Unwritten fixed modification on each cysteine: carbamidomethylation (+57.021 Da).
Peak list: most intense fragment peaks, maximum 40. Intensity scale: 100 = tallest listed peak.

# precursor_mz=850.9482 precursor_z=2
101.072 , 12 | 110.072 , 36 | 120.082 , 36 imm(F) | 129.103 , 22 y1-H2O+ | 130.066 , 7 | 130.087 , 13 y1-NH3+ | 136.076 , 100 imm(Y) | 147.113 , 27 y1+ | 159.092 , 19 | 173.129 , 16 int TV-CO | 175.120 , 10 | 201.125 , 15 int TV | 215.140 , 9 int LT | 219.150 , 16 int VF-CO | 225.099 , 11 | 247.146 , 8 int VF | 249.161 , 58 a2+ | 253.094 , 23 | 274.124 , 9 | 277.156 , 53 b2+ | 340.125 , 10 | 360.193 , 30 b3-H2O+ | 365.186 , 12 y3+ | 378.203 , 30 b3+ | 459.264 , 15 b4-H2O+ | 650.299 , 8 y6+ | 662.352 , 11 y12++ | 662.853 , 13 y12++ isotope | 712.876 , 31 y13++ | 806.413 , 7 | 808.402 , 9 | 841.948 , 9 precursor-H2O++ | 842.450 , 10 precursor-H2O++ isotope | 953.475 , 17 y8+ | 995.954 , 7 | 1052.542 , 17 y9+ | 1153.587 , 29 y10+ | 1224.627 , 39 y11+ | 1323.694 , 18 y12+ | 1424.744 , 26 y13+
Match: YLTVATVFRGPMSMK
Match confidence: confident
Modified residues: none | Chemical formula: C77H125N19O20S2 | Theoretical neutral mass: 1699.8790 Da | Taxon: Homo sapiens | Residues whose order the peaks leave open: Y1-L2, F8-R9, G10-M12, S13-M14

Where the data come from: Source species: Homo sapiens. Experimental condition: material: cells; extract: HLA class I bound peptides (immunoprecipitation); fraction: SCX fraction 3. The method of fragmentation was HCD.